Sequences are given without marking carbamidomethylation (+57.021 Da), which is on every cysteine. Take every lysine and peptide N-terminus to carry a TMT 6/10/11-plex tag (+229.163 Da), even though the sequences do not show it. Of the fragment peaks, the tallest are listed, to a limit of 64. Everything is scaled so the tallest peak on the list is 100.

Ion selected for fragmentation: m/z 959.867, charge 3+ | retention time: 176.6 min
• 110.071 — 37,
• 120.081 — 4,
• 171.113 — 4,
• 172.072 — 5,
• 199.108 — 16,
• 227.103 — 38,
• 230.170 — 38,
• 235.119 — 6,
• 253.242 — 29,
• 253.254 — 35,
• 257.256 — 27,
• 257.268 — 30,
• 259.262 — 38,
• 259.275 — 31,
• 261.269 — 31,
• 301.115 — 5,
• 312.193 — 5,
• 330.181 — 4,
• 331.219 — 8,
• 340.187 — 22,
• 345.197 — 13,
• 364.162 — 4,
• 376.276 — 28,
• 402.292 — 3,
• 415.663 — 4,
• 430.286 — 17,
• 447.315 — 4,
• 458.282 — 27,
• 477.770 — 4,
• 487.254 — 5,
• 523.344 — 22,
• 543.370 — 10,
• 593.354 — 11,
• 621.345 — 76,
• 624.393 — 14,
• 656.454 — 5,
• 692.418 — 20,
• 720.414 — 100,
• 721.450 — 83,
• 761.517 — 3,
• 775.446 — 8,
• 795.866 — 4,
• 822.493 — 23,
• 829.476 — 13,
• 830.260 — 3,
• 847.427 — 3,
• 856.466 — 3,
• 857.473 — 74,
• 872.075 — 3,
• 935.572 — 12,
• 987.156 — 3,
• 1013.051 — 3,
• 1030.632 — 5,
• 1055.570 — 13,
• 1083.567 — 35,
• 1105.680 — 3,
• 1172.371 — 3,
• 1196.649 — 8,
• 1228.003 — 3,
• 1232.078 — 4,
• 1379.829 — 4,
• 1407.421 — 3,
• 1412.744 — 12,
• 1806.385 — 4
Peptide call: DIYVHPELFSVENGLLTPTFK (confidence 0.99)
Formula: C130[13C]8H211N27[15N]2O37 | Calculated mass: 2876.5730 Da | Share of listed intensity explained: 71% | Cleavages seen: 15 of 20 | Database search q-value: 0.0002 | Species: Mytilus galloprovincialis | Neutral mass: 2876.579 Da | Stretches of unproven order: F9-N13, G14-L15
Explained peaks:
• 110.071 — 37 imm(H),
• 120.081 — 4 imm(F),
• 171.113 — 4 internal GL,
• 172.072 — 5 internal NG,
• 199.108 — 16 internal TP,
• 227.103 — 38 internal PE,
• 230.170 — 38 cleaved tag,
• 235.119 — 6 internal HP,
• 253.242 — 29 none,
• 253.254 — 35 none,
• 257.256 — 27 none,
• 257.268 — 30 none,
• 259.262 — 38 none,
• 259.275 — 31 none,
• 261.269 — 31 none,
• 301.115 — 5 internal ENG,
• 312.193 — 5 internal LTP,
• 330.181 — 4 none,
• 331.219 — 8 none,
• 340.187 — 22 internal PEL,
• 345.197 — 13 b1,
• 364.162 — 4 internal HPE,
• 376.276 — 28 y1,
• 402.292 — 3 none,
• 415.663 — 4 none,
• 430.286 — 17 a2,
• 447.315 — 4 none,
• 458.282 — 27 b2,
• 477.770 — 4 b6^2+,
• 487.254 — 5 internal PELF,
• 523.344 — 22 y2,
• 543.370 — 10 none,
• 593.354 — 11 a3,
• 621.345 — 76 b3,
• 624.393 — 14 y3,
• 656.454 — 5 none,
• 692.418 — 20 a4,
• 720.414 — 100 b4,
• 721.450 — 83 y4,
• 761.517 — 3 none,
• 775.446 — 8 none,
• 795.866 — 4 none,
• 822.493 — 23 y5,
• 829.476 — 13 a5,
• 830.260 — 3 none,
• 847.427 — 3 none,
• 856.466 — 3 none,
• 857.473 — 74 b5,
• 872.075 — 3 none,
• 935.572 — 12 y6,
• 987.156 — 3 none,
• 1013.051 — 3 none,
• 1030.632 — 5 none,
• 1055.570 — 13 a7,
• 1083.567 — 35 b7,
• 1105.680 — 3 y8,
• 1172.371 — 3 none,
• 1196.649 — 8 b8,
• 1228.003 — 3 none,
• 1232.078 — 4 none,
• 1379.829 — 4 none,
• 1407.421 — 3 none,
• 1412.744 — 12 b10-H2O,
• 1806.385 — 4 none

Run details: Source species: Mytilus galloprovincialis. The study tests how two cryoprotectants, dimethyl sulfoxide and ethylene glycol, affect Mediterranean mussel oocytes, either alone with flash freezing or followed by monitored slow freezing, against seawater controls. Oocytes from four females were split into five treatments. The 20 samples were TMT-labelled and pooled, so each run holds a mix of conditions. Experimental condition: material: oocytes; multiplexed conditions: seawater control, DMSO 1.5 M, ethylene glycol 1.5 M, each cryoprotectant with flash freezing or monitored slow freezing; fraction: 6. Proteins were digested with trypsin. Data were collected on LTQ Orbitrap Elite.